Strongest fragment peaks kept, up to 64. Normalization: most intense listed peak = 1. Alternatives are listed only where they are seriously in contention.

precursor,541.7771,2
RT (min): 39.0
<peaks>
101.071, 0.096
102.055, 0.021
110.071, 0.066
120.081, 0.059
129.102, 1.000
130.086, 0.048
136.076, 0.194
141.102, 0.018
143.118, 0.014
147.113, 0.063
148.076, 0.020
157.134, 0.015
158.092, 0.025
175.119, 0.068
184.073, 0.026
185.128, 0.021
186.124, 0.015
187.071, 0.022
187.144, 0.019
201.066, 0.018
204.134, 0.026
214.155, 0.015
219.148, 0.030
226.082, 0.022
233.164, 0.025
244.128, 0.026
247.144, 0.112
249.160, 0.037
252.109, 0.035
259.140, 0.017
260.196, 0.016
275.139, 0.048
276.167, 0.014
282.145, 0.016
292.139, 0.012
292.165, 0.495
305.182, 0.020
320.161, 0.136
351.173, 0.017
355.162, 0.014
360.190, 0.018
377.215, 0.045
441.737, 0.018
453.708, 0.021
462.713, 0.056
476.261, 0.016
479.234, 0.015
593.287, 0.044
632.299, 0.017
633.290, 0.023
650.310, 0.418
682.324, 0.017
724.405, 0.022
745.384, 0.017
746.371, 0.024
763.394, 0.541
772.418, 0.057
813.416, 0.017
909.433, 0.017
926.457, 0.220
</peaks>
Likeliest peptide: (+57.02)-VYLGSETTR
Confidence in the match: 85%
Elemental formula: C46H75N13O17
Precursor mass error: -0.7 ppm
Explained intensity: 73%
Bond coverage: 7 of 8
Residues the ladder does not order: S5-E6
Marked peaks:
  102.055 E immonium
  129.102 a1
  136.076 Y immonium
  158.092 y1-NH3
  175.119 y1
  259.140 y2-NH3
  276.167 y2
  292.165 a2
  320.161 b2
  360.190 y3-NH3
  377.215 y3
  593.287 y5
  632.299 y6-H2O
  633.290 y6-NH3
  650.310 y6
  745.384 y7-H2O
  746.371 y7-NH3
  763.394 y7
  909.433 y8-NH3
  926.457 y8

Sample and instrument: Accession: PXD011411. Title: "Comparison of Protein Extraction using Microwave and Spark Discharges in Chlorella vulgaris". Source organism: Chlorella vulgaris. Conditions of this sample: material: whole cells; treatment: spark discharge; extract: pellet; time: directly processed. Digestion was done with trypsin. How were the spectra acquired? On Q Exactive, using HCD.